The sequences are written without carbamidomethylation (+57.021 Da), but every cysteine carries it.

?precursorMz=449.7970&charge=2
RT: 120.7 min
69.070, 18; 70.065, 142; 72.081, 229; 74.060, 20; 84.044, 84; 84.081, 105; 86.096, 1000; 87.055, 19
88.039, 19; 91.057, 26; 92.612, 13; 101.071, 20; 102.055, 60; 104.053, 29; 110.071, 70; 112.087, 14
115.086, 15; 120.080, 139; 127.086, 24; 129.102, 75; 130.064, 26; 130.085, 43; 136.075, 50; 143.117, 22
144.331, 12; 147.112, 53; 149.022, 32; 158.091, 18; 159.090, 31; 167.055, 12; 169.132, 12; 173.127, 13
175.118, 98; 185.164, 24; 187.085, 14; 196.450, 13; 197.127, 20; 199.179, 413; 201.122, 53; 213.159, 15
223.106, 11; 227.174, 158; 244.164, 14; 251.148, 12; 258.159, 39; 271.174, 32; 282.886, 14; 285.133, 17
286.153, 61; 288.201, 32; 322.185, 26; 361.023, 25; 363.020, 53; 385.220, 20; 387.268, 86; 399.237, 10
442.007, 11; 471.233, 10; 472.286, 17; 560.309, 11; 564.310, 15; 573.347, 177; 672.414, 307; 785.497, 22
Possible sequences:
#1 LIVWVLR, 0.50
#2 LLVWVLR, 0.50
Ions assigned for the first candidate:
Imm-L/I: 86.096
a2: 199.179
y5: 672.414
Imm-V: 72.081
y4: 573.347
b2: 227.174
y1: 175.118
y3: 387.268
internal-VW: 286.153
internal-VW-CO: 258.159
y2-NH3: 271.174
y2: 288.201
Imm-W: 159.090
internal-IV-CO: 185.164
y6: 785.497
internal-VWV: 385.220
y1-NH3: 158.091
internal-IV: 213.159
Imm-R-NH3: 112.087
internal-IVW: 399.237

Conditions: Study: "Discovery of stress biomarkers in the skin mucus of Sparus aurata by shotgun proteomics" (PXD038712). Species: Sparus aurata. Sample conditions: material: skin mucus; treatment: hypoxia. For digestion, trypsin was used. MS/MS acquired on Q Exactive.